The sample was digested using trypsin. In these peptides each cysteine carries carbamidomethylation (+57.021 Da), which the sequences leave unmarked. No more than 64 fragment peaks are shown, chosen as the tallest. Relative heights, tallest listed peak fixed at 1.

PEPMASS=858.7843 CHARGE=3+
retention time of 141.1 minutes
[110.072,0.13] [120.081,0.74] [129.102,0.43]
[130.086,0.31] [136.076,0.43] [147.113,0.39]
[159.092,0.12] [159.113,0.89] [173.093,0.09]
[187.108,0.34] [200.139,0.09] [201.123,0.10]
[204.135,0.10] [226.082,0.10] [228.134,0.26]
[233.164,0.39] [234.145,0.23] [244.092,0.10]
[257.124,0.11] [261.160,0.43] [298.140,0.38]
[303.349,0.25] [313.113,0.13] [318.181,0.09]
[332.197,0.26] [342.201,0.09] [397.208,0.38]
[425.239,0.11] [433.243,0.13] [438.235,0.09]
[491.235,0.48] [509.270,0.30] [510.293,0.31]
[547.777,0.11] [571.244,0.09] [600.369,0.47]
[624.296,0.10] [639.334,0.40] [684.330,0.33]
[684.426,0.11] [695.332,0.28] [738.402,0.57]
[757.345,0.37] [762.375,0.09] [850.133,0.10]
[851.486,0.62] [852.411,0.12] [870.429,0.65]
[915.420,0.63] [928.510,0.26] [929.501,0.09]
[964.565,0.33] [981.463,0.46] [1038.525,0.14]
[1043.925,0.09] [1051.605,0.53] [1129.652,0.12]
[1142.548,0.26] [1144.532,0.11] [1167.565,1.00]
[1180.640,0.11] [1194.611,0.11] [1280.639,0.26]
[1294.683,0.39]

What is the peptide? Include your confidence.
SVPDRSDLPAEINESLIVELYSK (99%)

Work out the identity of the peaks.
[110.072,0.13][none] [120.081,0.74][none] [129.102,0.43][y1-H2O]
[130.086,0.31][y1-NH3] [136.076,0.43][imm Y] [147.113,0.39][y1]
[159.092,0.12][none] [159.113,0.89][a2] [173.093,0.09][none]
[187.108,0.34][b2] [200.139,0.09][internal IN-CO] [201.123,0.10][internal SL]
[204.135,0.10][none] [226.082,0.10][internal NE-H2O] [228.134,0.26][internal IN]
[233.164,0.39][none] [234.145,0.23][y2] [244.092,0.10][internal NE]
[257.124,0.11][none] [261.160,0.43][none] [298.140,0.38][internal PAE]
[303.349,0.25][none] [313.113,0.13][none] [318.181,0.09][none]
[332.197,0.26][none] [342.201,0.09][internal IVE] [397.208,0.38][y3]
[425.239,0.11][none] [433.243,0.13][none] [438.235,0.09][none]
[491.235,0.48][none] [509.270,0.30][none] [510.293,0.31][y4]
[547.777,0.11][none] [571.244,0.09][internal PDRSD] [600.369,0.47][none]
[624.296,0.10][none] [639.334,0.40][y5] [684.330,0.33][internal PDRSDL]
[684.426,0.11][none] [695.332,0.28][none] [738.402,0.57][y6]
[757.345,0.37][b7] [762.375,0.09][b14(2+)] [850.133,0.10][none]
[851.486,0.62][y7] [852.411,0.12][b8-H2O] [870.429,0.65][b8]
[915.420,0.63][none] [928.510,0.26][none] [929.501,0.09][none]
[964.565,0.33][y8] [981.463,0.46][none] [1038.525,0.14][b10]
[1043.925,0.09][none] [1051.605,0.53][y9] [1129.652,0.12][none]
[1142.548,0.26][none] [1144.532,0.11][none] [1167.565,1.00][b11]
[1180.640,0.11][y10] [1194.611,0.11][y21(2+)] [1280.639,0.26][b12]
[1294.683,0.39][y11]

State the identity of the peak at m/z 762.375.
It is b14(2+) at m/z 762.375: the first 14 residues (SVPDRSDLPAEINE), charge 2+.

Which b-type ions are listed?
b2, b7, b8, b10, b11, b12 and b14.